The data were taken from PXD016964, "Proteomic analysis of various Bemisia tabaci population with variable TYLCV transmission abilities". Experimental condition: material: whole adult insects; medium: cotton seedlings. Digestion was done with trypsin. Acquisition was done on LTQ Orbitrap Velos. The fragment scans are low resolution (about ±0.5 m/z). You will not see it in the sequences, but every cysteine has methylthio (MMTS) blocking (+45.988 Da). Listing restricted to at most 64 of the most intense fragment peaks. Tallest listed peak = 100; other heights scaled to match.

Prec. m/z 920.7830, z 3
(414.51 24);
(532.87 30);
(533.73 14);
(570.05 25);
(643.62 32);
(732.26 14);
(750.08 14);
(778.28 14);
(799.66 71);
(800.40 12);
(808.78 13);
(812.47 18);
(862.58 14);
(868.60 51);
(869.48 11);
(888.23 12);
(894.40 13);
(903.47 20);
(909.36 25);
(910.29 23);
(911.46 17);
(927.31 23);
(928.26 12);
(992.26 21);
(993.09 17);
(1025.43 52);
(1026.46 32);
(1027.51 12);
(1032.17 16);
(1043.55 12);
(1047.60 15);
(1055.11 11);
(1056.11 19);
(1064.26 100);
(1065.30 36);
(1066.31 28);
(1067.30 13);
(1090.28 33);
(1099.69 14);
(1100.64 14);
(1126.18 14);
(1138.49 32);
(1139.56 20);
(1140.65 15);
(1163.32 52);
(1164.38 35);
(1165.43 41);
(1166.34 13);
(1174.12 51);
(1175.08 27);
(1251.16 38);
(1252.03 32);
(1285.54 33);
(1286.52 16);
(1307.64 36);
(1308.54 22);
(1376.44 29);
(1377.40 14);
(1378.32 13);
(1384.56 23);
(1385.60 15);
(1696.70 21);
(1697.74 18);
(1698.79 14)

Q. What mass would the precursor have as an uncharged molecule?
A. Taking the proton mass 1.00728 off the m/z and then multiplying by 3 gives 2759.327 Da.

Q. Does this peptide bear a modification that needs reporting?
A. No modification to report.

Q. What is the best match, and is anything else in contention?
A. NVALRNELDLFVNVVHCQSCPGIK
Assignment confidence: very high, 99%

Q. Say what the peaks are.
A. 532.87 (y9(2+)), 643.62 (b11(2+)), 750.08 (b13(2+)), 778.28 (y7), 799.66 (b14(2+)), 868.60 (y15(2+)), 927.31 (y8), 928.26 (y8 13C), 992.26 (b17(2+)), 1025.43 (b9), 1026.46 (b9 13C), 1056.11 (b18(2+)), 1064.26 (y9), 1065.30 (y9 13C), 1099.69 (b19(2+)), 1138.49 (b10), 1139.56 (b10 13C), 1163.32 (y10), 1164.38 (y10 13C), 1165.43 (b20-H2O(2+) or b20-NH3(2+)), 1174.12 (b20(2+)), 1251.16 (b22(2+)), 1285.54 (b11), 1286.52 (b11 13C), 1307.64 (b23(2+)), 1376.44 (y12), 1377.40 (y12 13C), 1384.56 (b12), 1385.60 (b12 13C), 1696.70 (b15), 1697.74 (b15 13C)